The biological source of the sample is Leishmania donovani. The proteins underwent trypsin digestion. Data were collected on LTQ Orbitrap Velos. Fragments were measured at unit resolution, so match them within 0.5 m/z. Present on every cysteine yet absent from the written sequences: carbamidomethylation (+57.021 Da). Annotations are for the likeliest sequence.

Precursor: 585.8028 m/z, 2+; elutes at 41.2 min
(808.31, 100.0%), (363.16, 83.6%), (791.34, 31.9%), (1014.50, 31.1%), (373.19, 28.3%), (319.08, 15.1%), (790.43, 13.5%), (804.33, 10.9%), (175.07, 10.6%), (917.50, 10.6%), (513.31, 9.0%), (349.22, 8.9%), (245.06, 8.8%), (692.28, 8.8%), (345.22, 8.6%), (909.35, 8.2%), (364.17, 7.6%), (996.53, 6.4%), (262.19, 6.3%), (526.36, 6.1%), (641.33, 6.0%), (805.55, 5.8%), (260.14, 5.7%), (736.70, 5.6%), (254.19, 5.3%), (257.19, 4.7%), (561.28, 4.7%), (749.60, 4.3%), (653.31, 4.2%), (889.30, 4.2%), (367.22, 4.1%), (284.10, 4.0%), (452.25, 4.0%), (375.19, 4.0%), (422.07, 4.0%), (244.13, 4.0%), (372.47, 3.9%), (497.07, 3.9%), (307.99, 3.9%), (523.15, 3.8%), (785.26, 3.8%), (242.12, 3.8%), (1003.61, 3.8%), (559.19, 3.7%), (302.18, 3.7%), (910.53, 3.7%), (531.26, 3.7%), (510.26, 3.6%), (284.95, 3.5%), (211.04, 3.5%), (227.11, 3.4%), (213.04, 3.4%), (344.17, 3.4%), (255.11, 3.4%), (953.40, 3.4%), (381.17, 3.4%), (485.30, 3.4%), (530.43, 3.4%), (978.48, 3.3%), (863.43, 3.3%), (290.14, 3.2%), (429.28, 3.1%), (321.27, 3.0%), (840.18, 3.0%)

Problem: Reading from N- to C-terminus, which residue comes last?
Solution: Arginine [R].

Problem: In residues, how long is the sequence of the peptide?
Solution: A total of 9 residues.

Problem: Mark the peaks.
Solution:
175.07 → y1
262.19 → y2
363.16 → y3
641.33 → y5
804.33 → y6
917.50 → y7
1014.50 → y8
254.19 → b2
367.22 → b3
530.43 → b4
808.31 → b6
909.35 → b7
244.13 → y2-H2O
245.06 → y2-NH3
345.22 → y3-H2O
349.22 → b3-H2O
513.31 → b4-NH3
790.43 → b6-H2O
791.34 → b6-NH3
978.48 → b8-H2O
364.17 → y3 isotope
910.53 → b7 isotope

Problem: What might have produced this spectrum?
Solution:
1) RPIYYDTSR	almost certain

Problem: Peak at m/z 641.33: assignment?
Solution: You are looking at y5 at m/z 641.33, which corresponds to the last 5 residues (YDTSR), charge 1+.

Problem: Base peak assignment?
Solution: The ion observed at m/z 808.31 is b6. It represents the first 6 residues (RPIYYD), charge 1+.